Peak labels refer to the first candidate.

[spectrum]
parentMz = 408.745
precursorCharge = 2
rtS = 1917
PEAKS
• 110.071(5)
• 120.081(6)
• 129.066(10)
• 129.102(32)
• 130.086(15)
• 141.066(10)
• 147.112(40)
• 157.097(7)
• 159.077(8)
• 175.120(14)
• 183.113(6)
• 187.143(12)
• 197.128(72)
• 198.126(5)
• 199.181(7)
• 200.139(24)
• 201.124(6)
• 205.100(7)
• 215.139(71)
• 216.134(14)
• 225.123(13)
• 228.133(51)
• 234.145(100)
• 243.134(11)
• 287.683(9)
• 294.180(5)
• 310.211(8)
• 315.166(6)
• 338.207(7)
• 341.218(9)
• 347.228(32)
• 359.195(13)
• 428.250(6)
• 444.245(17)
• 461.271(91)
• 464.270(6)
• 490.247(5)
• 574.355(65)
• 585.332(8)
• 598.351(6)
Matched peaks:
- y(1)-H2O, 129.102
- y(1)-NH3, 130.086
- y(1), 147.112
- IS-H2O internal, 183.113
- IN-CO internal, 200.139
- IS internal, 201.124
- a(2), 215.139
- y(2)-H2O, 216.134
- b(2)-H2O, 225.123
- IN internal, 228.133
- y(2), 234.145
- b(2), 243.134
- y(5)²⁺, 287.683
- NIS internal, 315.166
- b(3)-H2O, 338.207
- LIN internal, 341.218
- y(3), 347.228
- INIS internal, 428.250
- y(4)-NH3, 444.245
- y(4), 461.271
- y(5), 574.355
Peptide call: ELINISK (99%)
Elemental formula: C36H65N9O12 | Calculated monoisotopic mass: 815.4753 Da | Explained intensity: 74% | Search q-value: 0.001 | Observed mass: 815.475 Da | Order not fixed by the main ion series: E1-L2

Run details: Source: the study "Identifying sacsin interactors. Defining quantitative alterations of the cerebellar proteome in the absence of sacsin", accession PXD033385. The study covers Homo sapiens and Mus musculus. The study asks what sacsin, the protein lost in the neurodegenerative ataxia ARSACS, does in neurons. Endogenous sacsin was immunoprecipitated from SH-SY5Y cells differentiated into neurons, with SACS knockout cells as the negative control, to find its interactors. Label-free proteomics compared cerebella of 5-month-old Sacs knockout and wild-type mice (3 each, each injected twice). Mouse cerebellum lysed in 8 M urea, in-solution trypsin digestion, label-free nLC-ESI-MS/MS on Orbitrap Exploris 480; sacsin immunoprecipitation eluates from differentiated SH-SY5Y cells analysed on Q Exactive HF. Conditions of this sample: strain: C57BL/6; material: cerebellum; genotype: wild type; extract: whole tissue lysate (8 M urea); method: Orbitrap Exploris 480. Digestion: trypsin. Tandem mass spectra were obtained by HCD.